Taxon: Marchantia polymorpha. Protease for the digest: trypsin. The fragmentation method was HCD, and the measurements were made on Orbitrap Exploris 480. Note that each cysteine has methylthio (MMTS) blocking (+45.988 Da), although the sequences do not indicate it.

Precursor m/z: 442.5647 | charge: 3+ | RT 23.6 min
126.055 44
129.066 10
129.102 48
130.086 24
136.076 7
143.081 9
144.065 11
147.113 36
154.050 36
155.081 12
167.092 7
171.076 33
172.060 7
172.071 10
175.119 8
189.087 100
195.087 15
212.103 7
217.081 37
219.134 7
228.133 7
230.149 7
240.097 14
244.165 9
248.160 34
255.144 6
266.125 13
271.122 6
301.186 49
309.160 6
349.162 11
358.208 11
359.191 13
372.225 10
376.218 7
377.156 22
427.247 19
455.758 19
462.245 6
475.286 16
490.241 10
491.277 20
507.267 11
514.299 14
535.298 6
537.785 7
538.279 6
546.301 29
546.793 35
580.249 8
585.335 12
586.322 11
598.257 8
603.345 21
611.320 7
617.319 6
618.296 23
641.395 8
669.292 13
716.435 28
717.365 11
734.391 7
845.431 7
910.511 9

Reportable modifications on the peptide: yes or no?
No modification to report.

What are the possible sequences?
SEQAGHLQVQTK (99%)

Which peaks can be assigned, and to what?
y1 147.11, y2 248.16, y3 376.22, y4 475.29, y5 603.35, y6 716.44, y7²⁺ 427.25, y8 910.51, y8²⁺ 455.76, y9²⁺ 491.28, b2 217.08, y1-H2O 129.10, y1-NH3 130.09, y2-H2O 230.15, y3-H2O 358.21, y3-NH3 359.19, y5-H2O 585.34, y5-NH3 586.32, y10-H2O²⁺ 546.30, y10-NH3²⁺ 546.79, a2 189.09, int. AG 129.07, int. GH-CO 167.09, int. GH 195.09, int. QV 228.13, int. AGH 266.13

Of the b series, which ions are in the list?
b2.

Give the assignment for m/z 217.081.
Peak m/z 217.081 -> b2: the first 2 residues (SE), charge 1+.

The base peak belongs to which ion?
m/z 189.087 is labelled a2, which refers to the first 2 residues (SE), charge 1+, minus CO.